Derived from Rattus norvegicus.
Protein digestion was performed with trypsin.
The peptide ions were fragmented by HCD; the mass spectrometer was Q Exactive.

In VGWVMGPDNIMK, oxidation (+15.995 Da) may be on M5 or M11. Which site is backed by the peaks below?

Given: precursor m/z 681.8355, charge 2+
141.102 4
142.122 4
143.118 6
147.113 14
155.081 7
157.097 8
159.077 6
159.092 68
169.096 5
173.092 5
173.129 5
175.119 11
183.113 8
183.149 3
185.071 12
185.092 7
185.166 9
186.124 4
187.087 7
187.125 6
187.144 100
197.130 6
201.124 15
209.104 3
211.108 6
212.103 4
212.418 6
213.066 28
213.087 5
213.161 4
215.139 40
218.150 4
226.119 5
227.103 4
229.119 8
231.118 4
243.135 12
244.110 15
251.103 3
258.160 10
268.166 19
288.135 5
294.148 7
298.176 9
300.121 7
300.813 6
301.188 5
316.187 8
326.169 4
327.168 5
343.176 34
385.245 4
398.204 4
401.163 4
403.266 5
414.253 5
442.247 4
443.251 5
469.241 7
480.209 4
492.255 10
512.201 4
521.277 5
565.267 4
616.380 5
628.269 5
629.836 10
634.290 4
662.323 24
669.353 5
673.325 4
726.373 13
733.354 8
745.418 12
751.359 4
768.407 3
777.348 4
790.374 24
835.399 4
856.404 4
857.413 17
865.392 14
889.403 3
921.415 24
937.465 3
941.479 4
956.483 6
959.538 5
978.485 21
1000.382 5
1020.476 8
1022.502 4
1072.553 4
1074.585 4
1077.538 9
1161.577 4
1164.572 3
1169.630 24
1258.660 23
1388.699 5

M11 carries the modification: VGWVMGPDNIM(+15.99)K. Checked against y2 at 294.148, y6 at 733.354 and y7 at 790.374: M11 fits, no fit for M5.

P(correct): 90%
Assignments: 159.092 is W immonium | 343.176 is b3 | 790.374 is y7 | 921.415 is y8 | 857.413 is y8-CH4SO | 147.113 is y1 | 726.373 is y7-CH4SO | 733.354 is y6 | 157.097 is b2 | 1020.476 is y9 | 294.148 is y2 | 956.483 is y9-CH4SO | 669.353 is y6-CH4SO | 288.135 is VMG internal | 521.277 is y4 | 442.247 is b4
Likely co-fragmented peptide: ATLVLNC(+57.02)VGPYR [z=2] - 173.092 is b2 | 175.119 is y1 | 385.245 is b4 | 492.255 is y4 | 751.359 is y6 | 865.392 is y7 | 978.485 is y8